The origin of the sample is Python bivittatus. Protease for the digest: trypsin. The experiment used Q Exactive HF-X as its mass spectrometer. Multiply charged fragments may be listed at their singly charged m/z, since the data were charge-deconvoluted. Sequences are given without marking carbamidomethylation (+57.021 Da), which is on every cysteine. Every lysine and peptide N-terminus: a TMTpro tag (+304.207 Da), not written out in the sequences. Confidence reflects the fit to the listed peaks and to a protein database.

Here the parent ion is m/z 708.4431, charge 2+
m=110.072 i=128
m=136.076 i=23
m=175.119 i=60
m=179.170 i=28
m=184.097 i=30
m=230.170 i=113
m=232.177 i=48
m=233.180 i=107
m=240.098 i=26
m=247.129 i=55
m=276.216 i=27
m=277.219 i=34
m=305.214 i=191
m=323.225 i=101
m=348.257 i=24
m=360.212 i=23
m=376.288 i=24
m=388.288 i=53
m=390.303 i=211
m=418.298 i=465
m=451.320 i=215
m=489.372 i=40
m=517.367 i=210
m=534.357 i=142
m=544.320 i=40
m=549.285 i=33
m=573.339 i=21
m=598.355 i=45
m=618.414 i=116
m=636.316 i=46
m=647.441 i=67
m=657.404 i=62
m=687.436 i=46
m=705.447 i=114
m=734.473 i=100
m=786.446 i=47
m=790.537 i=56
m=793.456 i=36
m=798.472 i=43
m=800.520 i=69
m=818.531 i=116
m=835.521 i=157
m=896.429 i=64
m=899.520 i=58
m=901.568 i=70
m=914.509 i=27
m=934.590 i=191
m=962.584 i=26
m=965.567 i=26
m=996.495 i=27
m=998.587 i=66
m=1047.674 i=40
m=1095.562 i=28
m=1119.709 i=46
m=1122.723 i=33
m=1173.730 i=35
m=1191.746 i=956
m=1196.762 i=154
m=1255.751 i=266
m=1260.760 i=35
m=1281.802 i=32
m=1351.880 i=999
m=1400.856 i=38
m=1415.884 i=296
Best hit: IVTSLM[Oxidation]K, probability 99%
Formula: C51[13C]14H116N10[15N]4O17S
Bonds covered: 6 of 6
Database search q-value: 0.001
Source protein: Ribosomal protein 63, mitochondrial (MRPL57, A0A9F2QYE8)
Location: 26-32
Precursor neutral mass: 1414.872 Da
Peak assignments:
- y1, 451.32
- y2, 598.36
- y4, 798.47
- y5, 899.52
- y6, 998.59
- b1, 418.30
- b2, 517.37
- b3, 618.41
- b4, 705.45
- b5, 818.53
- b6, 965.57
- y2-CH4SO, 534.36
- y3-CH4SO, 647.44
- y4-CH4SO, 734.47
- y5-CH4SO, 835.52
- y6-CH4SO, 934.59
- b4-H2O, 687.44
- b5-H2O, 800.52
- b6-CH4SO, 901.57
- a1, 390.30
- a2, 489.37
- a5, 790.54
- prec, 1415.88
- tag ion, 305.21